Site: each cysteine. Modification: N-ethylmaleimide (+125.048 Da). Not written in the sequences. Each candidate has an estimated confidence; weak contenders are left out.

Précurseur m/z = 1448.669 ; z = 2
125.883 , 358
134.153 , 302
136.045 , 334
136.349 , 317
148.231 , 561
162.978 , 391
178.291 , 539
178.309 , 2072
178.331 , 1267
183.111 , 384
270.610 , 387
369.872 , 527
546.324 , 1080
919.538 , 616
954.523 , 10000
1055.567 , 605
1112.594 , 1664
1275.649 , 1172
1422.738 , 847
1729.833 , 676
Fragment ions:
546.324: y5
954.523: y9
1055.567: y10 +T
1112.594: y11 +G
1275.649: y12 +Y
1422.738: y13 +F
1729.833: y16 +SGY
Candidates, best first:
- MAIDEGSTTFNSGYFYGTPPDVTANLK, 0.90
Calculated monoisotopic mass: 2895.3273 Da
Matched intensity: 67%
Backbone bonds with an ion: 7 of 26
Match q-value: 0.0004
From protein: Myosin 5 (FGENESH: predicted gene_17.57, A0A0K3CQS6)
Organism: Rhodotorula toruloides
Order not shown by the fragments: M1-N11, S12-Y14, P19-V22, T23-K27

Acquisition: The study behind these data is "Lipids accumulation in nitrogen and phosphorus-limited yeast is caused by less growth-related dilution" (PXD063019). Species listed for the study: Yarrowia lipolytica and Rhodotorula toruloides. Recorded for this sample: strain: IFO0880; material: cells; method: label-free data-dependent acquisition, Orbitrap Fusion Lumos. Enzyme used for proteolysis: trypsin. Precursors were fragmented using HCD.